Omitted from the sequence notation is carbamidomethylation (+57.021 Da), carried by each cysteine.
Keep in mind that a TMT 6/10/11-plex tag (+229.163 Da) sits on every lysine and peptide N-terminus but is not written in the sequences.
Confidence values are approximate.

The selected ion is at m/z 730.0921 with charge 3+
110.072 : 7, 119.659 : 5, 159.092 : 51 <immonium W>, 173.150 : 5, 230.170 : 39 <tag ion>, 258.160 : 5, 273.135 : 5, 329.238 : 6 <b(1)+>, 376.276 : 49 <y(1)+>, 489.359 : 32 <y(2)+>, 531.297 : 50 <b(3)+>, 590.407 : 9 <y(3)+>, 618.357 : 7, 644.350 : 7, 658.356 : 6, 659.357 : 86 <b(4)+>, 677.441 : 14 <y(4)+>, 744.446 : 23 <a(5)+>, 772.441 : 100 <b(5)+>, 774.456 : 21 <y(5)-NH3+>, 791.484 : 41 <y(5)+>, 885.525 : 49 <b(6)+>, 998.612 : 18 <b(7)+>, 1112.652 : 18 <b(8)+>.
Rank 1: VSDQIIINWVNSTLK
Probability correct: 99%
Calculated monoisotopic mass: 2187.2669 Da | Share of listed intensity explained: 93% | Bonds covered: 12 of 14 | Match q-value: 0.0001 | Source protein: Plastin-1 isoform X1 (pls1, A0AC58GG63) | Location: 552-566

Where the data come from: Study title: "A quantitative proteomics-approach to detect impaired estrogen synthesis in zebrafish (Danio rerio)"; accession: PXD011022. The sample comes from Danio rerio. Sample details: material: liver; time: 21 days exposure. Digestion of the proteins employed trypsin. Data were collected on Q Exactive.